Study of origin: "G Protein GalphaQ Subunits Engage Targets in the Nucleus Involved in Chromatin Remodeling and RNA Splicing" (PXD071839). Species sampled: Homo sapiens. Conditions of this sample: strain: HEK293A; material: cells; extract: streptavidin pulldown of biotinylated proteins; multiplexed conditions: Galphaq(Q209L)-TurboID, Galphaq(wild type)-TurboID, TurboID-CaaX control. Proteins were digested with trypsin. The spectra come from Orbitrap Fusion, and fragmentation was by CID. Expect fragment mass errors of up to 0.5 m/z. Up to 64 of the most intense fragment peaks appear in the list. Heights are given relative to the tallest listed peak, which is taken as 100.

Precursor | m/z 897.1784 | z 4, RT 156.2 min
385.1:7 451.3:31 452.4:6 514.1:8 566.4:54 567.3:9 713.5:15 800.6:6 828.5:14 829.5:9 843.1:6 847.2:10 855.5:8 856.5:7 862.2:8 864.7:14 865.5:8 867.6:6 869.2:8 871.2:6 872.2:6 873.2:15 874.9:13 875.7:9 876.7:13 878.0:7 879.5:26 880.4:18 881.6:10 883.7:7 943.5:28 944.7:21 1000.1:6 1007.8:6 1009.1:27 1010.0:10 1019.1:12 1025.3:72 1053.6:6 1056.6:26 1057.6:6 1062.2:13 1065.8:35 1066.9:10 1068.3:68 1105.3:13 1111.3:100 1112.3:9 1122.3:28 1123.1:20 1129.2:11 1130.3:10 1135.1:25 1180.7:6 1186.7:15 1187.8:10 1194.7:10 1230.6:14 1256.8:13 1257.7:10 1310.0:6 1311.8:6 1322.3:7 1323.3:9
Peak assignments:
  451.3 y1 +K[TMTpro]
  566.4 y2 +D
  713.5 y3 +F
  828.5 y4 +D
  943.5 y5 +D
  1056.6 y6 +L
  1025.3 y25^3
  1068.3 y26^3 +E
  1111.3 y27^3 +E
  385.1 b4
  514.1 b5 +E
  1009.1 b19^2
  1065.8 b20^2 +L
  1122.3 b21^2 +L
  1186.7 b22^2 +E
  1322.3 b25^2 +SAL
  1256.8 b24-18^2
  452.4 y1 M+1
  567.3 y2 M+1
  829.5 y4 M+1
  1057.6 y6 M+1
Suggested sequence: [Acetyl]-AAAEEGC[Carbamidomethyl]SVGAEADRELEELLESALDDFDK[TMTpro], probability 99%
Modified residues: acetylation on the N-terminus, carbamidomethylation on C7 and a TMTpro tag on K30; Formula: C144[13C]7H238N36[15N]2O60S; Calculated mass: 3584.6637 Da; Error: +5.8 ppm; Intensity explained: 56%; Bond coverage: 13 of 29; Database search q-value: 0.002; Protein: Peroxisomal biogenesis factor 19 (PEX19, P40855); Residues: 2-31; Protein's organism: Homo sapiens; Precursor neutral mass: 3584.684 Da; Stretches of unproven order: A1-A3, G6-E19, S23-A24